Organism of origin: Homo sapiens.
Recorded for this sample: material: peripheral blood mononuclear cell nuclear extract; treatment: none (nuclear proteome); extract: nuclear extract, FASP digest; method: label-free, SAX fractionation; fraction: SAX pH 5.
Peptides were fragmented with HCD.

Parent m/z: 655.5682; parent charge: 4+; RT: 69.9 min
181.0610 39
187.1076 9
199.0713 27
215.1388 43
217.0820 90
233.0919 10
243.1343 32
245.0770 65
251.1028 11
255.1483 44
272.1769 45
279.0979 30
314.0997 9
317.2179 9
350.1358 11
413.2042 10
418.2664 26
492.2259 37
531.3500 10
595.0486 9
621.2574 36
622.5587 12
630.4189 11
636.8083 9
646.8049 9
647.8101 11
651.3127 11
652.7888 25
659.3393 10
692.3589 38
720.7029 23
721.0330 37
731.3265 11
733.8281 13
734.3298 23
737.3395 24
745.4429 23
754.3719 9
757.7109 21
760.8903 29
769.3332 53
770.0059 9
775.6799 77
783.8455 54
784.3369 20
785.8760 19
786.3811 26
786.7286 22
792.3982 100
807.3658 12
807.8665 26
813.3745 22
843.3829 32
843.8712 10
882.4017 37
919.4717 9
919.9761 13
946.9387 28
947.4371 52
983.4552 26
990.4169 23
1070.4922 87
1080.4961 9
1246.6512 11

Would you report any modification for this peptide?
Nope.

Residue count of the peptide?
The peptide has 23 residues.

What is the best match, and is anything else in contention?
DESQANHFAVHHDEEKDVITGLK
P(correct): 0.99

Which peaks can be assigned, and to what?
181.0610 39 none
187.1076 9 none
199.0713 27 none
215.1388 43 none
217.0820 90 a2
233.0919 10 none
243.1343 32 none
245.0770 65 b2
251.1028 11 none
255.1483 44 none
272.1769 45 none
279.0979 30 none
314.0997 9 b3-H2O
317.2179 9 y3
350.1358 11 none
413.2042 10 none
418.2664 26 y4
492.2259 37 none
531.3500 10 y5
595.0486 9 none
621.2574 36 none
622.5587 12 none
630.4189 11 y6
636.8083 9 none
646.8049 9 none
647.8101 11 none
651.3127 11 precursor-NH3⁴⁺
652.7888 25 none
659.3393 10 none
692.3589 38 y12²⁺
720.7029 23 y19³⁺
721.0330 37 y19³⁺+i
731.3265 11 none
733.8281 13 none
734.3298 23 none
737.3395 24 none
745.4429 23 y7
754.3719 9 none
757.7109 21 none
760.8903 29 y13²⁺
769.3332 53 none
770.0059 9 none
775.6799 77 none
783.8455 54 none
784.3369 20 none
785.8760 19 none
786.3811 26 none
786.7286 22 none
792.3982 100 y21³⁺
807.3658 12 none
807.8665 26 none
813.3745 22 none
843.3829 32 none
843.8712 10 none
882.4017 37 none
919.4717 9 y16²⁺
919.9761 13 y16²⁺+i
946.9387 28 none
947.4371 52 none
983.4552 26 none
990.4169 23 none
1070.4922 87 none
1080.4961 9 none
1246.6512 11 y11